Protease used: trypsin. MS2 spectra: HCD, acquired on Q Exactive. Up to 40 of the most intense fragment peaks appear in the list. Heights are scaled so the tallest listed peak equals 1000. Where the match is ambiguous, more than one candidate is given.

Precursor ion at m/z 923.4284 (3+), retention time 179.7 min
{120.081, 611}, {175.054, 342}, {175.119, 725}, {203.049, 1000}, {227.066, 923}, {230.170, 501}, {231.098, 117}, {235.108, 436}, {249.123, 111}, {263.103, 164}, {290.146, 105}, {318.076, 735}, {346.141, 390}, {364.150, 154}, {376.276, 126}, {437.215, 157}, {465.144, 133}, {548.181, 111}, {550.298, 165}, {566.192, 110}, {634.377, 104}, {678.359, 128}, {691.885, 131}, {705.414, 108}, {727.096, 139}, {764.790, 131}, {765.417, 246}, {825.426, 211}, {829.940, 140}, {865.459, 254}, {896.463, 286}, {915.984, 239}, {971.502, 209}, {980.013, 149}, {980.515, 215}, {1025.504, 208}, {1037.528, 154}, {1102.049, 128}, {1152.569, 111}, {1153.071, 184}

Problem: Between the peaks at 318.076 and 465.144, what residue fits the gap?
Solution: That is a gap of 147.068, so it matches phenylalanine (F) (residue mass 147.068).

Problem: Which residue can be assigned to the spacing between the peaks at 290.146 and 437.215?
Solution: The distance between the peaks is 147.069, which fits the residue mass of phenylalanine (F), 147.068.

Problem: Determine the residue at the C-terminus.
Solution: R (arginine).

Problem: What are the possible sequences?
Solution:
1. (ac)-C(cam)DFTEDQTAEFK(tmt)EAFQLFDR (confident, 99%)

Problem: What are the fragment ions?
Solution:
* 120.081 = imm. F
* 175.054 = a1+
* 175.119 = y1+
* 203.049 = b1+
* 230.170 = whole tag
* 231.098 = int. TE
* 235.108 = int. DF-CO
* 249.123 = int. FT
* 263.103 = int. DF
* 290.146 = y2+
* 318.076 = b2+
* 346.141 = int. DFT-H2O
* 364.150 = int. DFT
* 437.215 = y3+
* 465.144 = b3+
* 548.181 = b4-H2O+
* 550.298 = y4+
* 566.192 = b4+
* 634.377 = int. EFK(tmt)
* 678.359 = y5+
* 691.885 = y9++
* 705.414 = int. AEFK(tmt)
* 765.417 = y10++
* 825.426 = y6+
* 829.940 = y11++
* 865.459 = y12++
* 896.463 = y7+
* 915.984 = y13++
* 971.502 = y14-NH3++
* 980.013 = y14++
* 980.515 = y14++ iso1
* 1025.504 = y8+
* 1037.528 = y15++
* 1102.049 = y16++
* 1152.569 = y17++
* 1153.071 = y17++ iso1